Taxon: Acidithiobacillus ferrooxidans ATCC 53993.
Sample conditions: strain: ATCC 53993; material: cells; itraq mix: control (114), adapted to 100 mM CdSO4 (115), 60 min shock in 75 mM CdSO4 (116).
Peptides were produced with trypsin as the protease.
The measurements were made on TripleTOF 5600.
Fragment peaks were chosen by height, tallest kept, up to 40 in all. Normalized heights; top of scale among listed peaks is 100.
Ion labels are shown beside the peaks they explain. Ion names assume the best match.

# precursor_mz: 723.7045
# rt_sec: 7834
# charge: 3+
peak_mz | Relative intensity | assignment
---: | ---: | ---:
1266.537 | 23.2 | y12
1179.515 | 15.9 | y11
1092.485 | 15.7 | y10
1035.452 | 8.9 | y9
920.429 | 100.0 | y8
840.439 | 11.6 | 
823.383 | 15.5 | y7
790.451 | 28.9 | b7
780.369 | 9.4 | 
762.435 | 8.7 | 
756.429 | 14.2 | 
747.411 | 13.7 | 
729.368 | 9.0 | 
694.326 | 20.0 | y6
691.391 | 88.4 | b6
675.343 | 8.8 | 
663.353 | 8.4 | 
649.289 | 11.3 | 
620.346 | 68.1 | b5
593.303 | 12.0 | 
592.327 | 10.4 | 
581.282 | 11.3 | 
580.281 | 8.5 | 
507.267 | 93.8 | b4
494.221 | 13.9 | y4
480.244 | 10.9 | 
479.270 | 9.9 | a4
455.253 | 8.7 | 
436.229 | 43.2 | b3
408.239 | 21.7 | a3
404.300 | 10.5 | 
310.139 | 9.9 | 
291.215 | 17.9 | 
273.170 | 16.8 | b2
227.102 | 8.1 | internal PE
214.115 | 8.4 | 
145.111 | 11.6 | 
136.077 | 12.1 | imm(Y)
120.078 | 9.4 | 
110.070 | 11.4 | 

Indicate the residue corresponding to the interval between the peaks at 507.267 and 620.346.
The peaks are 113.079 apart, matching leucine or isoleucine (L/I) with residue mass 113.084.

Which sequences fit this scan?
[iTRAQ4plex]-GAYAIAVISSGDPETVC[Methylthio]VAR (0.90)

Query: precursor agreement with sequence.
Calculated m/z 723.6982 implies an error of +8.7 ppm.

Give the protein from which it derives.
Glutamine--fructose-6-phosphate aminotransferase [isomerizing] (glmS, B7JB81), residues 156 to 175.

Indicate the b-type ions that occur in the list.
b2, b3, b4, b5, b6 and b7.

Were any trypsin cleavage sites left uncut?
No missed cleavages.